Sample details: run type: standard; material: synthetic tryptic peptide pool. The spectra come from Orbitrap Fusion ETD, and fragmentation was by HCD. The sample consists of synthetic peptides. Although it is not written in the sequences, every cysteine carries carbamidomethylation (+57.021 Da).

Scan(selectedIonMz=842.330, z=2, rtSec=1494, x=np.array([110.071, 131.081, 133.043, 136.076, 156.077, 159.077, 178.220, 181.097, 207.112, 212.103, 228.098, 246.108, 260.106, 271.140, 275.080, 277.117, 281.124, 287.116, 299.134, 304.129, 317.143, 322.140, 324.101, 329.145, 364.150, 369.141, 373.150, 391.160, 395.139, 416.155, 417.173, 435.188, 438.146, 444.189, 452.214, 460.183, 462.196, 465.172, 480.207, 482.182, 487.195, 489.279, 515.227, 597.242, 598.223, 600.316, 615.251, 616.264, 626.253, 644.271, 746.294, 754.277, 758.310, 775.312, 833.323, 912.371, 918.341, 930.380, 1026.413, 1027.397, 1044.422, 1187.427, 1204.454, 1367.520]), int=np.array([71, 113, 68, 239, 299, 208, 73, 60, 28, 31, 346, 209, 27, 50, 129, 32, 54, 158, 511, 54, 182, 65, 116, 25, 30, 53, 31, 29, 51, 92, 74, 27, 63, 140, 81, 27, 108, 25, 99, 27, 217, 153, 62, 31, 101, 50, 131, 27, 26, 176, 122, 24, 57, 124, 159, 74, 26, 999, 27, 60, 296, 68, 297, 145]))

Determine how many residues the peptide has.
It has 15 residues.

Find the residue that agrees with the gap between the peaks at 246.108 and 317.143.
The interval measures 71.035 and matches alanine (A), residue mass 71.037.

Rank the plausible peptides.
SASAYCNPSMQAEMH - 0.99

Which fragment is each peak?
Imm-H 110.071 | a2 131.081 | Imm-C(cam) 133.043 | Imm-Y 136.076 | y1 156.077 | b2 159.077 | internal-NP 212.103 | b3-H2O 228.098 | b3 246.108 | internal-MQ 260.106 | internal-CN 275.080 | y2 287.116 | b4-H2O 299.134 | internal-SAY-H2O 304.129 | b4 317.143 | internal-SAY 322.140 | internal-YC 324.101 | internal-QAE 329.145 | internal-AYC 395.139 | y3 416.155 | y7++ 417.173 | internal-YCN 438.146 | internal-PSMQ 444.189 | a5 452.214 | internal-MQAE 460.183 | b5-H2O 462.196 | b5 480.207 | y4 487.195 | internal-PSMQA 515.227 | y5-H2O 597.242 | y5-NH3 598.223 | y5 615.251 | y5 isotope 616.264 | internal-PSMQAE 644.271 | y6 746.294 | b7 754.277 | y7 833.323 | y8-H2O 912.371 | y8 930.380 | y9-H2O 1026.413 | y9-NH3 1027.397 | y9 1044.422 | y10-NH3 1187.427 | y10 1204.454 | y11 1367.520

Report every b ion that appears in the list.
b2, b3, b4, b5 and b7.

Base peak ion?
Peak m/z 930.380 -> y8: the last 8 residues (PSMQAEMH), charge 1+.

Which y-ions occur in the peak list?
y1, y2, y3, y4, y5, y6, y7, y8, y9, y10 and y11.

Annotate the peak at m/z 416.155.
That peak, m/z 416.155, is y3: the last 3 residues (EMH), charge 1+.